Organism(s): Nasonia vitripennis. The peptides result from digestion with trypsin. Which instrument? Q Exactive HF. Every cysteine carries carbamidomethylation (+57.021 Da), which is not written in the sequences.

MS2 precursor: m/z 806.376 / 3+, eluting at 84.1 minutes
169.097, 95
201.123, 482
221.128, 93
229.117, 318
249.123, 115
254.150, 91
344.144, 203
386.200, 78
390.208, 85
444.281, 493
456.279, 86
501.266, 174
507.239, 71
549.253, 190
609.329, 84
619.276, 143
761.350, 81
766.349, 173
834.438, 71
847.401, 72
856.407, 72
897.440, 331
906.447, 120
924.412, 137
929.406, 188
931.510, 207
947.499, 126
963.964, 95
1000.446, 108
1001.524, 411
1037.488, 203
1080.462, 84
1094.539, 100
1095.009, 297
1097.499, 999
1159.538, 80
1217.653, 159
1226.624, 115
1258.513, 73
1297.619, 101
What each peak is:
444.281,y4
834.438,y7
947.499,y8
906.447,y14 2+
963.964,y15 2+
1037.488,y16 2+
1095.009,y17 2+
1159.538,y18 2+
229.117,b2
344.144,b3
897.440,y14-H2O 2+
201.123,a2
Best candidate: VEDFDWDRPFYP(ox)GFWPSLK
Confidence: 20%
Other contenders: VEDFDW(ox)DRPFYPGFWPSLK (10%); VEDFDWDRPFYPGFW(ox)PSLK (5%)